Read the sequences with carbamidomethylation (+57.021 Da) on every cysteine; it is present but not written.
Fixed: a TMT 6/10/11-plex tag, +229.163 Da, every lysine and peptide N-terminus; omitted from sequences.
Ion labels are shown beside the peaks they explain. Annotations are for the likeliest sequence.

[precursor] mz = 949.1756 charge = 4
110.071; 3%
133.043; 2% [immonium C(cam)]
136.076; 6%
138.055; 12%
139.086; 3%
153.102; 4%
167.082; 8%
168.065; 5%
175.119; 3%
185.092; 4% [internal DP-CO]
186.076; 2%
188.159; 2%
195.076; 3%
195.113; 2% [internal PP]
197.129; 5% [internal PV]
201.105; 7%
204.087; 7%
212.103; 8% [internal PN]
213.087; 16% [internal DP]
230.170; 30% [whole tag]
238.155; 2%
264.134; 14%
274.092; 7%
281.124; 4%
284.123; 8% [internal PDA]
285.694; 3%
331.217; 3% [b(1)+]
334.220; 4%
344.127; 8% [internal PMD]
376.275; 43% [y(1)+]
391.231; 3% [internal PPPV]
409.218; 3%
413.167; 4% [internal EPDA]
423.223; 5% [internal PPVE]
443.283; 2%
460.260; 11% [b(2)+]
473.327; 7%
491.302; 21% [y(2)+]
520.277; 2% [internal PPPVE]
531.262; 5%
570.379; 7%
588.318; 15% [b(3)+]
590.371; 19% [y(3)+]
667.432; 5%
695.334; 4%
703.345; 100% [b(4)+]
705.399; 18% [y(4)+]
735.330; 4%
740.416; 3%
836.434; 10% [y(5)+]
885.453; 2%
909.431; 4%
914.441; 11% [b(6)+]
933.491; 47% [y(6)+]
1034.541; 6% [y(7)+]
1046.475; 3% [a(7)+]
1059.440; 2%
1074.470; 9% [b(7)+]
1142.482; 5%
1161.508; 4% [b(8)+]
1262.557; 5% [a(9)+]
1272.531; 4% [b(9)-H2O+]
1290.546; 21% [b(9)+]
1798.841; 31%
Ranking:
* TEQDPNCSEPDAEGVS[Phospho]PPPVESQTPMDVDK (strong)
* TEQDPNCSEPDAEGVSPPPVES[Phospho]QTPMDVDK (very weak)
Modified residues: phosphorylation on S16 | Formula: C149[13C]8H248N37[15N]2O63PS2 | Monoisotopic mass: 3792.6789 Da | Precursor error: -1.5 ppm | Share of listed intensity explained: 71% | Cleavages seen: 15 of 29 | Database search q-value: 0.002 | Protein match: Homeobox protein PKNOX1 (PKNOX1, P55347) | Measured neutral mass: 3792.673 Da | Residues whose order the peaks leave open: P5-N6, P10-Q23

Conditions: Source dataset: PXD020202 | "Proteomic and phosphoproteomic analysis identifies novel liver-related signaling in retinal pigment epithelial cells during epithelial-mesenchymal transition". This one is from Homo sapiens. Conditions of this sample: strain: hiPSC-derived retinal pigment epithelium (from IMR-90 fibroblast iPSCs); material: cells. The digestion used trypsin. Tandem mass spectra were obtained on Q Exactive. Note that fragments of known charge are reported as if singly charged.